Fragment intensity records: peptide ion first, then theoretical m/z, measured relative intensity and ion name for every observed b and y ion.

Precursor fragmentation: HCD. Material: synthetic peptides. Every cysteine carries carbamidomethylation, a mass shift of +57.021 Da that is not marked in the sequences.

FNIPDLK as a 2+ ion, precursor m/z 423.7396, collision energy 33
    x = 147.113, I = 29, annotation = y_1+
    x = 236.642, I = 2, annotation = y_4++
    x = 260.197, I = 92, annotation = y_2+
    x = 262.119, I = 78, annotation = b_2+
    x = 375.203, I = 2, annotation = b_3+
    x = 375.224, I = 18, annotation = y_3+
    x = 472.277, I = 100, annotation = y_4+
    x = 585.361, I = 17, annotation = y_5+
    x = 699.404, I = 11, annotation = y_6+

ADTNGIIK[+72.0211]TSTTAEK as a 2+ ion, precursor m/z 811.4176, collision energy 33
    x = 147.113, I = 8, annotation = y_1+
    x = 187.071, I = 12, annotation = b_2+
    x = 276.155, I = 8, annotation = y_2+
    x = 288.119, I = 7, annotation = b_3+
    x = 347.193, I = 12, annotation = y_3+
    x = 402.162, I = 3, annotation = b_4+
    x = 448.240, I = 13, annotation = y_4+
    x = 459.183, I = 19, annotation = b_5+
    x = 469.245, I = 2, annotation = y_8++
    x = 549.288, I = 13, annotation = y_5+
    x = 572.267, I = 10, annotation = b_6+
    x = 636.320, I = 27, annotation = y_6+
    x = 685.352, I = 1, annotation = b_7+
    x = 737.368, I = 56, annotation = y_7+
    x = 738.365, I = 17, annotation = b_14++
    x = 937.484, I = 68, annotation = y_8+
    x = 1050.568, I = 100, annotation = y_9+
    x = 1163.652, I = 13, annotation = y_10+
    x = 1220.673, I = 23, annotation = y_11+
    x = 1334.716, I = 4, annotation = y_12+

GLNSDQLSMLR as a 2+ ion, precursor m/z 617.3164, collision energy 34
    x = 171.113, I = 46, annotation = b_2+
    x = 175.119, I = 79, annotation = y_1+
    x = 285.156, I = 16, annotation = b_3+
    x = 288.203, I = 33, annotation = y_2+
    x = 374.213, I = 2, annotation = y_6++
    x = 419.243, I = 23, annotation = y_3+
    x = 487.215, I = 3, annotation = b_5+
    x = 506.276, I = 100, annotation = y_4+
    x = 619.360, I = 76, annotation = y_5+
    x = 747.418, I = 87, annotation = y_6+
    x = 862.445, I = 73, annotation = y_7+
    x = 949.477, I = 99, annotation = y_8+
    x = 1063.520, I = 90, annotation = y_9+

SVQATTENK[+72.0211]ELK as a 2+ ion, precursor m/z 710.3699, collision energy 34
    x = 147.113, I = 97, annotation = y_1+
    x = 187.108, I = 50, annotation = b_2+
    x = 260.197, I = 32, annotation = y_2+
    x = 315.166, I = 79, annotation = b_3+
    x = 386.203, I = 11, annotation = b_4+
    x = 389.239, I = 16, annotation = y_3+
    x = 589.356, I = 16, annotation = y_4+
    x = 703.398, I = 61, annotation = y_5+
    x = 832.441, I = 26, annotation = y_6+
    x = 933.489, I = 66, annotation = y_7+
    x = 1034.536, I = 92, annotation = y_8+
    x = 1105.573, I = 100, annotation = y_9+
    x = 1233.632, I = 20, annotation = y_10+

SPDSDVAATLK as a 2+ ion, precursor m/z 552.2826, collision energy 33
    x = 147.113, I = 100, annotation = y_1+
    x = 185.092, I = 38, annotation = b_2+
    x = 260.197, I = 14, annotation = y_2+
    x = 300.119, I = 29, annotation = b_3+
    x = 361.245, I = 20, annotation = y_3+
    x = 387.151, I = 4, annotation = b_4+
    x = 432.282, I = 17, annotation = y_4+
    x = 460.240, I = 1, annotation = y_9++
    x = 502.178, I = 10, annotation = b_5+
    x = 503.319, I = 31, annotation = y_5+
    x = 508.767, I = 60, annotation = y_10++
    x = 601.246, I = 4, annotation = b_6+
    x = 602.387, I = 23, annotation = y_6+
    x = 672.284, I = 3, annotation = b_7+
    x = 717.414, I = 22, annotation = y_7+
    x = 743.321, I = 2, annotation = b_8+
    x = 804.446, I = 54, annotation = y_8+
    x = 844.368, I = 1, annotation = b_9+
    x = 919.473, I = 86, annotation = y_9+
    x = 1016.526, I = 5, annotation = y_10+

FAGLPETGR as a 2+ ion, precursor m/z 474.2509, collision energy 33
    x = 175.119, I = 13, annotation = y_1+
    x = 219.113, I = 31, annotation = b_2+
    x = 232.140, I = 2, annotation = y_2+
    x = 276.134, I = 49, annotation = b_3+
    x = 280.145, I = 10, annotation = y_5++
    x = 333.188, I = 13, annotation = y_3+
    x = 389.218, I = 1, annotation = b_4+
    x = 462.231, I = 3, annotation = y_4+
    x = 559.283, I = 100, annotation = y_5+
    x = 672.367, I = 4, annotation = y_6+
    x = 729.389, I = 42, annotation = y_7+
    x = 800.426, I = 13, annotation = y_8+

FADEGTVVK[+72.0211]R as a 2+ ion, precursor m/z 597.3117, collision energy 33
    x = 175.119, I = 16, annotation = y_1+
    x = 219.113, I = 31, annotation = b_2+
    x = 334.140, I = 29, annotation = b_3+
    x = 375.235, I = 14, annotation = y_2+
    x = 463.182, I = 2, annotation = b_4+
    x = 474.303, I = 29, annotation = y_3+
    x = 488.259, I = 1, annotation = y_8++
    x = 520.204, I = 1, annotation = b_5+
    x = 573.372, I = 27, annotation = y_4+
    x = 621.251, I = 1, annotation = b_6+
    x = 674.420, I = 23, annotation = y_5+
    x = 720.320, I = 1, annotation = b_7+
    x = 731.441, I = 86, annotation = y_6+
    x = 860.484, I = 41, annotation = y_7+
    x = 975.511, I = 100, annotation = y_8+
    x = 1046.548, I = 32, annotation = y_9+

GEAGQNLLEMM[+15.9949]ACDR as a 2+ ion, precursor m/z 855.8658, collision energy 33
    x = 175.119, I = 100, annotation = y_1+
    x = 187.071, I = 78, annotation = b_2+
    x = 258.108, I = 50, annotation = b_3+
    x = 290.146, I = 20, annotation = y_2+
    x = 315.130, I = 16, annotation = b_4+
    x = 443.188, I = 12, annotation = b_5+
    x = 557.231, I = 16, annotation = b_6+
    x = 670.315, I = 17, annotation = b_7+
    x = 783.400, I = 10, annotation = b_8+
    x = 1453.623, I = 10, annotation = y_12+

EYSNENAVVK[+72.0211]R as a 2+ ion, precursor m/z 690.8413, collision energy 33
    x = 175.119, I = 100, annotation = y_1+
    x = 293.113, I = 11, annotation = b_2+
    x = 375.235, I = 35, annotation = y_2+
    x = 474.303, I = 49, annotation = y_3+
    x = 573.372, I = 46, annotation = y_4+
    x = 644.409, I = 36, annotation = y_5+
    x = 758.452, I = 59, annotation = y_6+
    x = 887.495, I = 29, annotation = y_7+
    x = 1001.537, I = 23, annotation = y_8+
    x = 1088.569, I = 51, annotation = y_9+

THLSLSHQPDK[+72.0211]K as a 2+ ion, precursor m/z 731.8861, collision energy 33
    x = 147.113, I = 6, annotation = y_1+
    x = 239.114, I = 100, annotation = b_2+
    x = 320.177, I = 3, annotation = b_6++
    x = 347.229, I = 47, annotation = y_2+
    x = 352.198, I = 41, annotation = b_3+
    x = 439.230, I = 12, annotation = b_4+
    x = 462.256, I = 4, annotation = y_3+
    x = 552.314, I = 3, annotation = b_5+
    x = 559.309, I = 53, annotation = y_4+
    x = 612.833, I = 8, annotation = y_10++
    x = 639.346, I = 6, annotation = b_6+
    x = 658.833, I = 5, annotation = b_11++
    x = 681.362, I = 11, annotation = y_11++
    x = 687.367, I = 6, annotation = y_5+
    x = 776.405, I = 6, annotation = b_7+
    x = 824.426, I = 12, annotation = y_6+
    x = 904.464, I = 18, annotation = b_8+
    x = 911.458, I = 15, annotation = y_7+
    x = 1024.542, I = 10, annotation = y_8+
    x = 1111.574, I = 47, annotation = y_9+
    x = 1116.543, I = 14, annotation = b_10+
    x = 1224.658, I = 45, annotation = y_10+
    x = 1316.659, I = 4, annotation = b_11+

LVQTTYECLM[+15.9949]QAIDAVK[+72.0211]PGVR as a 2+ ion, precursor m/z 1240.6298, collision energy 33
    x = 175.119, I = 39, annotation = y_1+
    x = 213.160, I = 12, annotation = b_2+
    x = 341.218, I = 13, annotation = b_3+
    x = 428.262, I = 100, annotation = y_4+
    x = 628.378, I = 41, annotation = y_5+
    x = 798.483, I = 45, annotation = y_7+
    x = 913.510, I = 30, annotation = y_8+
    x = 1026.594, I = 15, annotation = y_9+
    x = 1097.631, I = 24, annotation = y_10+
    x = 1225.690, I = 16, annotation = y_11+

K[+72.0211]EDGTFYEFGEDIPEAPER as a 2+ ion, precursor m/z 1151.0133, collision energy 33
    x = 175.119, I = 18, annotation = y_1+
    x = 304.162, I = 2, annotation = y_2+
    x = 330.166, I = 18, annotation = b_2+
    x = 401.214, I = 26, annotation = y_3+
    x = 445.193, I = 14, annotation = b_3+
    x = 472.251, I = 34, annotation = y_4+
    x = 502.214, I = 3, annotation = b_4+
    x = 601.294, I = 4, annotation = y_5+
    x = 603.262, I = 4, annotation = b_5+
    x = 698.347, I = 100, annotation = y_6+
    x = 750.330, I = 3, annotation = b_6+
    x = 811.431, I = 48, annotation = y_7+
    x = 926.458, I = 11, annotation = y_8+
    x = 1055.500, I = 6, annotation = y_9+
    x = 1112.522, I = 40, annotation = y_10+
    x = 1259.590, I = 43, annotation = y_11+
    x = 1388.633, I = 33, annotation = y_12+
    x = 1551.696, I = 35, annotation = y_13+
    x = 1698.765, I = 21, annotation = y_14+
    x = 1856.834, I = 2, annotation = y_16+
    x = 1971.861, I = 6, annotation = y_17+

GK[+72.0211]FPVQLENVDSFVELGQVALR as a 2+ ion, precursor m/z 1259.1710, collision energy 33
    x = 175.119, I = 46, annotation = y_1+
    x = 258.145, I = 100, annotation = b_2+
    x = 288.203, I = 17, annotation = y_2+
    x = 359.240, I = 29, annotation = y_3+
    x = 405.213, I = 45, annotation = b_3+
    x = 458.309, I = 18, annotation = y_4+
    x = 502.266, I = 15, annotation = b_4+
    x = 586.367, I = 8, annotation = y_5+
    x = 643.389, I = 58, annotation = y_6+
    x = 729.393, I = 6, annotation = b_6+
    x = 756.473, I = 37, annotation = y_7+
    x = 885.515, I = 52, annotation = y_8+
    x = 971.520, I = 6, annotation = b_8+
    x = 984.584, I = 27, annotation = y_9+
    x = 1131.652, I = 20, annotation = y_10+
    x = 1218.684, I = 60, annotation = y_11+
    x = 1333.711, I = 67, annotation = y_12+
    x = 1432.779, I = 21, annotation = y_13+
    x = 1546.822, I = 35, annotation = y_14+
    x = 1675.865, I = 27, annotation = y_15+
    x = 1788.949, I = 19, annotation = y_16+